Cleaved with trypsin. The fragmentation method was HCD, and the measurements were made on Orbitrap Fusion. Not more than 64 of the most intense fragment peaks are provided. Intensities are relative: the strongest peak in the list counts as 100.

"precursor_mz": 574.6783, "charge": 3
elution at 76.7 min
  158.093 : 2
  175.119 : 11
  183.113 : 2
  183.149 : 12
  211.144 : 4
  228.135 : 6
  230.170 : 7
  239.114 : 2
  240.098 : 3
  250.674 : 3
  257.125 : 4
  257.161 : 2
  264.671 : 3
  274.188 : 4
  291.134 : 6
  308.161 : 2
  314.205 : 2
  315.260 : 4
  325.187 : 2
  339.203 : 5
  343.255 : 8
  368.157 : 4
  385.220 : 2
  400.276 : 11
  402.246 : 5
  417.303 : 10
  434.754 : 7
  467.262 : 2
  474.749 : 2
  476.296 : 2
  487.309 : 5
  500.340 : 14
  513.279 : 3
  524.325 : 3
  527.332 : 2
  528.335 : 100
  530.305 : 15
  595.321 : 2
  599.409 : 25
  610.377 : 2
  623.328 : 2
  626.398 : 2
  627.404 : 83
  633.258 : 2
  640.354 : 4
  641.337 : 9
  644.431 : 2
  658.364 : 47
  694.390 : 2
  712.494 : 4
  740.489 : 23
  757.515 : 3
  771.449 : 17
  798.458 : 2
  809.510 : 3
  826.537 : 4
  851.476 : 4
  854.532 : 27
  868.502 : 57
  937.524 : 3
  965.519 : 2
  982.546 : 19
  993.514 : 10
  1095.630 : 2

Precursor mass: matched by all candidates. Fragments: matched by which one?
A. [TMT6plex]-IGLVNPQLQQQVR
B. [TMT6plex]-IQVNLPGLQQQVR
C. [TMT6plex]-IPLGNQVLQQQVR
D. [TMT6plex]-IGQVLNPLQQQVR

Pick D, [TMT6plex]-IGQVLNPLQQQVR. Count the b and y ions that match: 8 for A, 7 for B, 7 for C and 16 for D.

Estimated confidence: secure, 99%
Fragment ions:
y_1: 175.119
y_2: 274.188
y_3: 402.246
y_4: 530.305
y_5: 658.364
y_6: 771.449
y_7: 868.502
y_7 2+: 434.754
y_8: 982.546
y_9: 1095.630
b_1: 343.255
b_2: 400.276
b_3: 528.335
b_4: 627.404
b_5: 740.489
b_6: 854.532
y_1-NH3: 158.093
y_2-NH3: 257.161
y_3-NH3: 385.220
y_4-NH3: 513.279
y_5-NH3: 641.337
y_7-NH3: 851.476
y_8-NH3: 965.519
b_4-NH3: 610.377
a_1: 315.260
a_3: 500.340
a_4: 599.409
a_5: 712.494
a_6: 826.537
internal-PL-CO: 183.149
internal-PL: 211.144
internal-QV: 228.135
internal-QQ: 257.125
internal-LNP: 325.187
internal-PLQ: 339.203
internal-PLQQ: 467.262
internal-PLQQQ: 595.321
internal-PLQQQV: 694.390
tag ion: 230.170